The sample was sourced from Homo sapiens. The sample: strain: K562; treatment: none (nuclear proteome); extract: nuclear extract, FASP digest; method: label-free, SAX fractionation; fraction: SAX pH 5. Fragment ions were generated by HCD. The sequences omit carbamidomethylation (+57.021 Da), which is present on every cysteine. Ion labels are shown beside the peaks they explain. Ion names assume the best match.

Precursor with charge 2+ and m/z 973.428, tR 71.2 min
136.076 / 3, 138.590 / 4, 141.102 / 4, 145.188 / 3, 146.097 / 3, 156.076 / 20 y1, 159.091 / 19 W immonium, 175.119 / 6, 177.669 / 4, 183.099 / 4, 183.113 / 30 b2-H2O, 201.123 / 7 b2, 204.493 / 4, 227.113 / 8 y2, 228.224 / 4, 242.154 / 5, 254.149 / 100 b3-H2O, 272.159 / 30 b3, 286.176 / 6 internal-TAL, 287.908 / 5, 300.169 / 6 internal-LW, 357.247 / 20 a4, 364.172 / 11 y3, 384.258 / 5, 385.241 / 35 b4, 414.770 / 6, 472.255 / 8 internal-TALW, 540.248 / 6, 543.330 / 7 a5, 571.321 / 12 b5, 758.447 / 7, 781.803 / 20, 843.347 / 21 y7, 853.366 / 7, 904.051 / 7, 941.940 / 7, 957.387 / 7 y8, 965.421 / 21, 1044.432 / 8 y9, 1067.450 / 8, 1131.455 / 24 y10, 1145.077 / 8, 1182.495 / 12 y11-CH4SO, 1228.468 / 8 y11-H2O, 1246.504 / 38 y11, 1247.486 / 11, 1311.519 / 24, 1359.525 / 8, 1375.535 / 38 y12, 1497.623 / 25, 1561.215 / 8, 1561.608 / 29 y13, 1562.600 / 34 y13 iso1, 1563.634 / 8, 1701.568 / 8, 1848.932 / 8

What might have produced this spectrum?
#1 VTALWEDSSNGQM(+15.99)FHAH [99%]